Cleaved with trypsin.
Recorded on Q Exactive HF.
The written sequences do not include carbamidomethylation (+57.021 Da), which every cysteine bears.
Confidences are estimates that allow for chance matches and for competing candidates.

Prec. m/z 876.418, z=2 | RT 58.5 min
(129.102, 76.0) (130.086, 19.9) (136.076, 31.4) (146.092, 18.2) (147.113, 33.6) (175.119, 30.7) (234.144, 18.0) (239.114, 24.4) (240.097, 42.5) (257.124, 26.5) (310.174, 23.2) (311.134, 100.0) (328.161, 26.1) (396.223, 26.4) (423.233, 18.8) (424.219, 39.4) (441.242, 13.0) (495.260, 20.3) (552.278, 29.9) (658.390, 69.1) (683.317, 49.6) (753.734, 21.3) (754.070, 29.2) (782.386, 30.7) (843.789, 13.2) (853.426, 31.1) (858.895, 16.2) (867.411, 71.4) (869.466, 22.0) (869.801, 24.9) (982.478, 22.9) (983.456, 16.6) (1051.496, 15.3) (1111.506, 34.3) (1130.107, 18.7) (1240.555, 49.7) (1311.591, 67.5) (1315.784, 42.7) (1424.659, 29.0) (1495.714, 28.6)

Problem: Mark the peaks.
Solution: 129.102 -> y1-H2O, 130.086 -> y1-NH3, 136.076 -> immonium Y, 147.113 -> y1, 239.114 -> b2-H2O, 240.097 -> b2-NH3, 257.124 -> b2, 310.174 -> y2, 311.134 -> b3-NH3, 328.161 -> b3, 423.233 -> b4-H2O, 424.219 -> b4-NH3, 441.242 -> b4, 495.260 -> b5-NH3, 552.278 -> y4, 683.317 -> y5, 782.386 -> y6, 853.426 -> y7, 867.411 -> parent-H2O++, 982.478 -> y8, 1051.496 -> b10-H2O, 1111.506 -> y9, 1240.555 -> y10, 1311.591 -> y11, 1424.659 -> y12, 1495.714 -> y13

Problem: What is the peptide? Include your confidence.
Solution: QQALAEEEAVMNQYK
Conf.: very strong, 99%